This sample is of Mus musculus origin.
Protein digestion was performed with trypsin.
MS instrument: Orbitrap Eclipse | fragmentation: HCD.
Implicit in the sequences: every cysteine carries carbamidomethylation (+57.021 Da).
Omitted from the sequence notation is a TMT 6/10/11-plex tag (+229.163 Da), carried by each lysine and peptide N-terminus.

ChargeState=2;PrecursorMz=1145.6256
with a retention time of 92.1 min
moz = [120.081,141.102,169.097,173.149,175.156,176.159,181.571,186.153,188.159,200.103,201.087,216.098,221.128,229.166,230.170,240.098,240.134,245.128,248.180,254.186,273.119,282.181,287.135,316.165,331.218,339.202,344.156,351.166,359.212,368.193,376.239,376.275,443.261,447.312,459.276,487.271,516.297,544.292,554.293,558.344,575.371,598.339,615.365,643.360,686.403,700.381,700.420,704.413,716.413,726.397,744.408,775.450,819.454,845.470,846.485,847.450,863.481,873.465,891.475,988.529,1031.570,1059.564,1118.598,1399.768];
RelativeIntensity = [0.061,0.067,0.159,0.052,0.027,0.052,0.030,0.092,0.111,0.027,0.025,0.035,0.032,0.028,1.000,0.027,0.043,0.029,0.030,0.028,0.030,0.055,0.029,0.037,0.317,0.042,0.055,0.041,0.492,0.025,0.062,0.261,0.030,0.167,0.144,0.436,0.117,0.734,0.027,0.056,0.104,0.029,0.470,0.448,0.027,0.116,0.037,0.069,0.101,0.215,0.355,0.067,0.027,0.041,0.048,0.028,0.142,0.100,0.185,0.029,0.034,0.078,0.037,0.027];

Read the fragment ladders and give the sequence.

Converting the precursor at m/z 1145.6256 (2+) to neutral mass gives 2289.237 Da.

Starting from water plus a proton (19.018), the y series reads from the C-terminus:
y1 376.275: +357.257 = K(+229.16)
y2 447.312: +71.037 = A
y3 575.371: +128.059 = Q
y4 704.413: +129.042 = E
y5 775.450: +71.037 = A
y6 846.485: +71.035 = A
y? 1118.598: +272.113 = a gap that this step does not resolve
y? 1399.768: +281.170 = a gap that this step does not resolve
From the final y ion to the full peptide (MH+): 890.48 = a gap that this step does not resolve

b series, read from the N-terminus, beginning at a proton (1.007):
b1 359.212: +358.205 = E with the terminal +229.16
b2 487.271: +128.059 = Q
b3 544.292: +57.021 = G
b4 643.360: +99.068 = V
b5 744.408: +101.048 = T
b6 891.475: +147.067 = F
b7 988.529: +97.054 = P
b8 1059.564: +71.035 = A

Between the cleavages of b 1059.564 and y 1118.598, by the precursor mass: 113.09 = L/I

Result: EQGVTFPAL{272.113}AAEQAK, incomplete where a mass is shown. I and L are not distinguished.

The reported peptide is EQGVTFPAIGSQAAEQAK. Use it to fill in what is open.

Gap 272.113 -> GSQ (272.112)
Peptide mass: 2289.237 Da (calculated).

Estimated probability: 99%
Peak annotations: 376.275 y1 +K | 447.312 y2 +A | 575.371 y3 +Q | 704.413 y4 +E | 775.450 y5 +A | 846.485 y6 +A | 1118.598 y9 +GSQ | 1399.768 y12 +PAI | 359.212 b1 +E | 487.271 b2 +Q | 544.292 b3 +G | 643.360 b4 +V | 744.408 b5 +T | 891.475 b6 +F | 988.529 b7 +P | 1059.564 b8 +A | 558.344 y3-NH3 | 686.403 y4-H2O | 726.397 b5-H2O | 873.465 b6-H2O | 331.218 a1 | 459.276 a2 | 516.297 a3 | 615.365 a4 | 716.413 a5 | 863.481 a6 | 1031.570 a8 | 141.102 int. PA-CO | 169.097 int. PA | 200.103 int. QA | 201.087 int. AE | 216.098 int. SQ | 245.128 int. FP | 273.119 int. GSQ | 282.181 int. PAI | 287.135 int. SQA | 316.165 int. FPA | 339.202 int. PAIG | 344.156 int. GSQA | 554.293 int. PAIGSQ | 120.081 immonium F | 230.170 tag ion